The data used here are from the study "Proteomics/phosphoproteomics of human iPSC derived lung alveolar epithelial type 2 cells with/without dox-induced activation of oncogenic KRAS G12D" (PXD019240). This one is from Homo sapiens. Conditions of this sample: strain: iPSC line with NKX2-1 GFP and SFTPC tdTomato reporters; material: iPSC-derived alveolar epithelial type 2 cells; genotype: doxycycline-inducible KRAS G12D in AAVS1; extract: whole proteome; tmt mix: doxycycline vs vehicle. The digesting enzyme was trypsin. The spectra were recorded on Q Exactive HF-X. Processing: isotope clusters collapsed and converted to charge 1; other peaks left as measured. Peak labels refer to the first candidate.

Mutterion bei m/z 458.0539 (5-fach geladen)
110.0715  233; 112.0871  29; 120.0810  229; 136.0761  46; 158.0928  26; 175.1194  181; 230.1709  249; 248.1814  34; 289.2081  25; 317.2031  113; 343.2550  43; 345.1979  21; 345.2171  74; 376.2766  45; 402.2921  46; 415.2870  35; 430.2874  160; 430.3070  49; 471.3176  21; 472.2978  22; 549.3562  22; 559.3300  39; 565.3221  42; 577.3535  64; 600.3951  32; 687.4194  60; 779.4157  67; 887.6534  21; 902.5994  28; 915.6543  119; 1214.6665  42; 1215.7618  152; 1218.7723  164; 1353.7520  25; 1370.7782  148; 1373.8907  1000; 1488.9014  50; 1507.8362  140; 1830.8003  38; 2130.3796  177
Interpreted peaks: immonium H (110.0715), immonium R-NH3 (112.0871), immonium F (120.0810), immonium Y (136.0761), y1-NH3 (158.0928), y1 (175.1194), cleaved tag (230.1709), a1 (289.2081), b1 (317.2031), a2 (402.2921), b2 (430.2874), a3 (549.3562), y4 (565.3221), b3 (577.3535), b5 (779.4157), y9-NH3 (1353.7520), y9 (1370.7782), y10 (1507.8362)
Match: [TMT6plex]-SLFSDHGK[TMT6plex]YVESFRR, probability 0.99
Chemical formula: C98[13C]8H162N26[15N]2O28
Intensity explained: 45%
Cleavages seen: 7 of 14
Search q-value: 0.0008
From protein: Histamine N-methyltransferase (HNMT, P50135)
Precursor neutral mass: 2285.233 Da